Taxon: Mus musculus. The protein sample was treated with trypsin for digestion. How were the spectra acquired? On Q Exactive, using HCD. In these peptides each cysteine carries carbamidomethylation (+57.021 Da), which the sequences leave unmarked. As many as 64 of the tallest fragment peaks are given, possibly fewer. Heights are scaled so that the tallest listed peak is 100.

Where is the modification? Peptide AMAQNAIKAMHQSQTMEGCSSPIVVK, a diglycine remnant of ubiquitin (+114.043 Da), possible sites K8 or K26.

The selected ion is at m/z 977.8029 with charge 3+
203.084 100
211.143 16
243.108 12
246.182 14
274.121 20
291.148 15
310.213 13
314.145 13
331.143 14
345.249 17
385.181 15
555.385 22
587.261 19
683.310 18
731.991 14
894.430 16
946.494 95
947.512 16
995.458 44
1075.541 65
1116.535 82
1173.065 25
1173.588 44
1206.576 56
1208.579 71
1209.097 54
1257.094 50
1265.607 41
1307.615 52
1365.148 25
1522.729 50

Supporting ion data: y9 at 946.494, y10 at 1075.541 and y11 at 1206.576. Fit: K8, not K26. The location is K8: AMAQNAIK[GG]AMHQSQTMEGCSSPIVVK.

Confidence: near certain
Fragment ions: b2 203.08, PI internal 211.14, QN internal 243.11, y2 246.18, b3 274.12, PIV internal 310.21, AQN internal 314.15, MAQ internal 331.14, y3 345.25, AQNA internal 385.18, y5 555.39, b6 587.26, b7-NH3 683.31, y16++ 894.43, y9 946.49, y18++ 995.46, y10 1075.54, y19++ 1116.54, y20++ 1173.07, y11 1206.58, y21++ 1208.58, y22-NH3++ 1257.09, y22++ 1265.61, y12 1307.62, y24++ 1365.15, y14 1522.73